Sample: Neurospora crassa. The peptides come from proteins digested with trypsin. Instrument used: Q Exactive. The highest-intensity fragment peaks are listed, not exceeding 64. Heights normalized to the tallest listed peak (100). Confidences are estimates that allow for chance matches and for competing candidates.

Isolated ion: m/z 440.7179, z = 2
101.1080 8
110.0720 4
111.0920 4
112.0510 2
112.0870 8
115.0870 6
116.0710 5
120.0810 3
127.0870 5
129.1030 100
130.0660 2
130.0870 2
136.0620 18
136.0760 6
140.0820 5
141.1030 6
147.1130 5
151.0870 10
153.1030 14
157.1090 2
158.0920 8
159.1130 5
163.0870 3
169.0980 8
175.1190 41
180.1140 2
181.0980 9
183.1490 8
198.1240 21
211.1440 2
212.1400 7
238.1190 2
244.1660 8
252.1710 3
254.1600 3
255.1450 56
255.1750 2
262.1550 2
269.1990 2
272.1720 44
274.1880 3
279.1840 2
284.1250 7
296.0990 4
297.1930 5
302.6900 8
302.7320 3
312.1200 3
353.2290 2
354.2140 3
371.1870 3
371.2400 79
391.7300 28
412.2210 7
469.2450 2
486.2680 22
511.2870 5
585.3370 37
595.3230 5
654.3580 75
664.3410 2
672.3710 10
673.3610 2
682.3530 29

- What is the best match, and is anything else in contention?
  KS[Phospho]VDVPR, 99%

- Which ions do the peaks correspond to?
  y3 371.2400
y6-H3PO4 654.3580
y2-NH3 255.1450
y2 272.1720
y1 175.1190
y5 585.3370
prec-H3PO4++ 391.7300
y4 486.2680
b2-H3PO4 198.1240
imm R-NH3 112.0870
a1 101.1080
y1-NH3 158.0920
b4-H3PO4 412.2210
b5-H3PO4 511.2870
b3-H3PO4 297.1930
b2 296.0990
y3-NH3 354.2140
y2-H2O 254.1600
y1-H2O 157.1090
y4-NH3 469.2450
y3-H2O 353.2290

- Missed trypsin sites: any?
  1: after K1.